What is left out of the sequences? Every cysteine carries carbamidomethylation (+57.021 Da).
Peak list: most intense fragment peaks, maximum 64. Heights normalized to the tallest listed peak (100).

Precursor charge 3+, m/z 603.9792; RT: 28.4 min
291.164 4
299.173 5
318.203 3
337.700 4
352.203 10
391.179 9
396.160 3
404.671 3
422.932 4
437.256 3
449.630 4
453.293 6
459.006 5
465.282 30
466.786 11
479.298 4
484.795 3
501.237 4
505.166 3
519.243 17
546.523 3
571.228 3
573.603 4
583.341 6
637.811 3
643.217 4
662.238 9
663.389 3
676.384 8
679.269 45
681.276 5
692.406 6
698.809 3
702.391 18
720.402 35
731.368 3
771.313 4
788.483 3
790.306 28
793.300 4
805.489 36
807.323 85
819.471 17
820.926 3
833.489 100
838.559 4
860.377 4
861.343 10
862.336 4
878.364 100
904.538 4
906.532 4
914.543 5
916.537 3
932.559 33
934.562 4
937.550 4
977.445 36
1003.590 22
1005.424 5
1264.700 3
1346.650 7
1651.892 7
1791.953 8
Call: LTHIPTGLVAQCQDEK (almost certain)
Mods: only the fixed ones | Chemical formula: C77H128N22O26S | Calculated monoisotopic mass: 1808.9091 Da | Mass error: +3.7 ppm | Cleavages seen: 10 of 15 | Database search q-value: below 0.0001 | Protein: Peptide chain release factor 1 (prfA, A5FHI8) | Protein's organism: Flavobacterium johnsoniae | Observed mass: 1808.916 Da | Order not shown by the fragments: L1-H3, P5-T6, D14-K16
Annotated peaks:
291.164 4 ?
299.173 5 internal VAQ
318.203 3 ?
337.700 4 ?
352.203 10 b3
391.179 9 y3
396.160 3 ?
404.671 3 ?
422.932 4 ?
437.256 3 ?
449.630 4 ?
453.293 6 ?
459.006 5 ?
465.282 30 b4
466.786 11 b9^2
479.298 4 ?
484.795 3 ?
501.237 4 y4-18
505.166 3 ?
519.243 17 y4
546.523 3 ?
571.228 3 ?
573.603 4 ?
583.341 6 ?
637.811 3 ?
643.217 4 ?
662.238 9 y5-17
663.389 3 b6
676.384 8 ?
679.269 45 y5
681.276 5 ?
692.406 6 a7
698.809 3 ?
702.391 18 b7-18
720.402 35 b7
731.368 3 ?
771.313 4 ?
788.483 3 ?
790.306 28 y6-17
793.300 4 ?
805.489 36 a8
807.323 85 y6
819.471 17 ?
820.926 3 ?
833.489 100 b8
838.559 4 ?
860.377 4 ?
861.343 10 y7-17
862.336 4 ?
878.364 100 y7
904.538 4 ?
906.532 4 ?
914.543 5 b9-18
916.537 3 ?
932.559 33 b9
934.562 4 ?
937.550 4 ?
977.445 36 y8
1003.590 22 b10
1005.424 5 ?
1264.700 3 ?
1346.650 7 ?
1651.892 7 ?
1791.953 8 ?

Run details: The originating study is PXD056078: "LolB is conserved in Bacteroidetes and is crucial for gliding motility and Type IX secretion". The sample under study is from Flavobacterium johnsoniae. Digestion enzyme: trypsin. Analysis was carried out on timsTOF Pro.